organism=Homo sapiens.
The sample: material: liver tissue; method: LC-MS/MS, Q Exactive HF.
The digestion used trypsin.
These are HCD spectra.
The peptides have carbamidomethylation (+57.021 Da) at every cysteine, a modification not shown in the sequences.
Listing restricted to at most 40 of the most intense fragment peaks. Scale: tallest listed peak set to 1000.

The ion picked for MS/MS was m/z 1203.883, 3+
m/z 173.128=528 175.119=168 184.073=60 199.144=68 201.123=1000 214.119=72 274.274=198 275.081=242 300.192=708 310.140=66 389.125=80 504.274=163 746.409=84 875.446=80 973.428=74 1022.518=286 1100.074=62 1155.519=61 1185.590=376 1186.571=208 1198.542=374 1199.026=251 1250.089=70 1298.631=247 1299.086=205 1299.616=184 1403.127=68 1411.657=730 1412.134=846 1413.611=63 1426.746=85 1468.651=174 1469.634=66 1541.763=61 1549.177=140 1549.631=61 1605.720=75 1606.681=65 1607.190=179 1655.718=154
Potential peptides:
- TVVVN(+0.98)CNPETVSTDFDECDKLYFEELSLER - 50%
- TVVVNCN(+0.98)PETVSTDFDECDKLYFEELSLER - 20%
- TVVVNCNPETVSTDFDECDKLYFEELSLER as its M+1 isotope - 20%
Species: Homo sapiens | Measured neutral mass: 3608.627 Da
Marked peaks for the leading candidate:
- 173.128: a2
- 175.119: y1
- 199.144: int. VV
- 201.123: b2
- 275.081: int. CN
- 300.192: b3
- 504.274: y4
- 746.409: y6
- 875.446: y7
- 973.428: y15^2
- 1022.518: y8
- 1185.590: y9
- 1198.542: y19^2
- 1403.127: y23-NH3^2
- 1411.657: y23^2
- 1426.746: y11
- 1468.651: y24^2
- 1541.763: y12
- 1655.718: y27^2